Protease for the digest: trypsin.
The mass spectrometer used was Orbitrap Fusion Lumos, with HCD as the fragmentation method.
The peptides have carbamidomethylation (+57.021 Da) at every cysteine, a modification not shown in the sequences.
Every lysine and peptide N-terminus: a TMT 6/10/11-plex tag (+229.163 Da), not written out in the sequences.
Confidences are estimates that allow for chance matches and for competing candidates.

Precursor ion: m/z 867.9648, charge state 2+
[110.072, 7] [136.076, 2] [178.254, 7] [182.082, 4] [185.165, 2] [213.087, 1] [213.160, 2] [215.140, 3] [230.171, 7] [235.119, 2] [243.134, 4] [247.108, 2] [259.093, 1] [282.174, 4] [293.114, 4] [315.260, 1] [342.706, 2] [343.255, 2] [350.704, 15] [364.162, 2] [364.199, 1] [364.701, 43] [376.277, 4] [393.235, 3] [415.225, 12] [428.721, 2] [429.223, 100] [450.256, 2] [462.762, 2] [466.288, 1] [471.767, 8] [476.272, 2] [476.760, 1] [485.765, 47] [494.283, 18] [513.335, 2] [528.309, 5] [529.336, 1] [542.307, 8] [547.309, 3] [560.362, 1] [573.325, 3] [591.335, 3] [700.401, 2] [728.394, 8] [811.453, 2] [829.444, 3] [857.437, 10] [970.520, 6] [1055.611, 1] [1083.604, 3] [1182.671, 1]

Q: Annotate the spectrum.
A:
485.765 → b6(2+)
494.283 → b2
857.437 → b5
542.307 → b7(2+)
728.394 → b4
230.171 → cleaved tag
110.072 → Imm-H
970.520 → b6
182.082 → y1
293.114 → y2-18
393.235 → b1
573.325 → b3-18
829.444 → a5
1083.604 → b7
591.335 → b3
136.076 → Imm-Y
700.401 → a4
476.272 → b2-18
364.162 → int. PHE
1182.671 → b8
466.288 → a2
1055.611 → a7
476.760 → b6-18(2+)

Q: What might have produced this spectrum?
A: YTPHELIVLEEY (near certain, 99%)

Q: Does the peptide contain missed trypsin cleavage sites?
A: No missed sites.